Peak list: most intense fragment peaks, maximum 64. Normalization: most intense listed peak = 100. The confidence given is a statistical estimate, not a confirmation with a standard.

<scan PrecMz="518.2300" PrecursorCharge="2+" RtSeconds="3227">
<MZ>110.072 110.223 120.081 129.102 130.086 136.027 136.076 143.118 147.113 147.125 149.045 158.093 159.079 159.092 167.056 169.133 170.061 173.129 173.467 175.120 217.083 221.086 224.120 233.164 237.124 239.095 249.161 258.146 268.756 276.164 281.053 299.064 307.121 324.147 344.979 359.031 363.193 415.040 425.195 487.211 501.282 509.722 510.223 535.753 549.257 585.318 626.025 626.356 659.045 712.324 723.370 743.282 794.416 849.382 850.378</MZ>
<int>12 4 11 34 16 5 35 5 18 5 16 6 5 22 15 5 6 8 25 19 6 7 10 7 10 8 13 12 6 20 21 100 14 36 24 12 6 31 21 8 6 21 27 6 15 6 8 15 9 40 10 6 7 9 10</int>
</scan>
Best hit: WHYGESEK (almost certain, 99%)
PTMs: none
Molecular formula: C47H62N12O15
Mass error: -0.3 ppm
Protein: BAR/IMD domain-containing adapter protein 2 (BAIAP2, Q9UQB8)
Residues: 413-420
Protein's organism: Homo sapiens
Observed mass: 1034.445 Da
Stretches of unproven order: G4-E5, S6-E7
Labelled peaks: y1 = 147.113, y3 = 363.193, y5 = 549.257, y6 = 712.324, y7 = 849.382, y7^2+ = 425.195, b2 = 324.147, b3 = 487.211, y1-H2O = 129.102, y1-NH3 = 130.086, y2-H2O = 258.146, p-NH3^2+ = 509.722, immonium H = 110.072, immonium Y = 136.076, immonium W = 159.092, p-NH3^2+ M+1 = 510.223

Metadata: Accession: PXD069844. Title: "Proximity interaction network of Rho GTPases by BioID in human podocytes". The sample originates from Homo sapiens. Experimental condition: material: immortalized podocytes, streptavidin pulldown; treatment: BioID bait Rac1; genotype: wild type. Proteolysis was carried out with trypsin. Spectra from Orbitrap Fusion.